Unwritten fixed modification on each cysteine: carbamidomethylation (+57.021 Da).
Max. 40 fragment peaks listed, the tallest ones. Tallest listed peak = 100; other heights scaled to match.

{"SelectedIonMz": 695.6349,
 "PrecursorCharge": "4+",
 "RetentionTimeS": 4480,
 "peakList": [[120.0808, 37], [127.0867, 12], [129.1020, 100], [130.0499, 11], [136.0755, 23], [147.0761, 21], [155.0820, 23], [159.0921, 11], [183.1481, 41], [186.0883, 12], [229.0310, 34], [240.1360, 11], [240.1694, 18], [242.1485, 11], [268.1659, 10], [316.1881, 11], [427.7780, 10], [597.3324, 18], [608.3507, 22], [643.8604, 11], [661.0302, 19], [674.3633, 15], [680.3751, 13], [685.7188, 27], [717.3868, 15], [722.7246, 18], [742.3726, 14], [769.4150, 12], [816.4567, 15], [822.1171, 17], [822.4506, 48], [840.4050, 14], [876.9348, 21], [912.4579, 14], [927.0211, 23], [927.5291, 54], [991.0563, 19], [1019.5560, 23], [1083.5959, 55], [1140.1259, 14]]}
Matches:
1. KKLGLVGWVQNTDRGTVQGQLQGPIS - probable
Formula: C122H203N37O37
Calculated mass: 2778.5141 Da
Share of listed intensity explained: 45%
Bonds covered: 7 of 25
Taxon: Homo sapiens
Observed mass: 2778.510 Da
Order not fixed by the main ion series: L3-V17, Q22-G23, P24-S26
Annotation: y3 316.1881; b2^2 129.1020; b17^2 927.0211; b18^2 991.0563; b18^3 661.0302; b19^2 1019.5560; b20^2 1083.5959; b20^3 722.7246; b21^2 1140.1259; b23^3 822.1171; y6-NH3 597.3324; b2-NH3 240.1694; internal GPI 268.1659; imm W 159.0921; b23^3 iso1 822.4506

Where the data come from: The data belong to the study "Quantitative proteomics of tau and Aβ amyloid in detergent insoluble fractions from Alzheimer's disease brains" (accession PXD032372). The sample material stems from Homo sapiens. Sarkosyl-insoluble pellets from frontal cortex of Alzheimer's disease brains were analysed by quantitative proteomics to measure amyloid-beta and tau peptides and their modifications. All runs are from AD brains; there is no control group. Sample details: material: frontal cortex; clinical group: Alzheimer's disease. The proteins underwent Lys-N digestion. The instrument was Orbitrap Eclipse, and the fragmentation method was HCD.